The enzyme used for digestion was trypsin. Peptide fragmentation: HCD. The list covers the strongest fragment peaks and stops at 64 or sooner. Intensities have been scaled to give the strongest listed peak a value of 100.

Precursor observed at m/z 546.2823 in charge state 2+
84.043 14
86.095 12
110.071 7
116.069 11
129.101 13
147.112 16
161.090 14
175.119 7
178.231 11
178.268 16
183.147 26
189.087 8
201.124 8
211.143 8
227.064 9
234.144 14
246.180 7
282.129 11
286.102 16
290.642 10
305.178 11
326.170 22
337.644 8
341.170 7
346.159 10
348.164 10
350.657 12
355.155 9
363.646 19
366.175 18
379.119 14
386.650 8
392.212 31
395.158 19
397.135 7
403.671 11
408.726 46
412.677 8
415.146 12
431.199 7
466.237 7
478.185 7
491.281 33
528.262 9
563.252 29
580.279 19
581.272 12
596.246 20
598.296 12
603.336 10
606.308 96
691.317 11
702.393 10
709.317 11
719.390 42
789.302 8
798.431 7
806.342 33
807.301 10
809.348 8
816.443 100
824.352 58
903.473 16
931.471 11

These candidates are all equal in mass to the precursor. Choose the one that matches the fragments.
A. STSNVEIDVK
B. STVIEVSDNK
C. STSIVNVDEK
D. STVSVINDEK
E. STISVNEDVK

The answer is STSNVEIDVK, option A. Matched b and y ions: 8 for A, 4 for B, 5 for C, 3 for D and 4 for E.

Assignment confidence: 99%
Peak annotations: 147.112: y1 +K, 246.180: y2 +V, 603.336: y5 +EID, 702.393: y6 +V, 816.443: y7 +N, 408.726: y7²⁺, 903.473: y8 +S, 189.087: b2 +ST, 129.101: y1-H2O, 798.431: y7-H2O, 161.090: a2, 84.043: imm(E-H2O), 86.095: imm(L/I)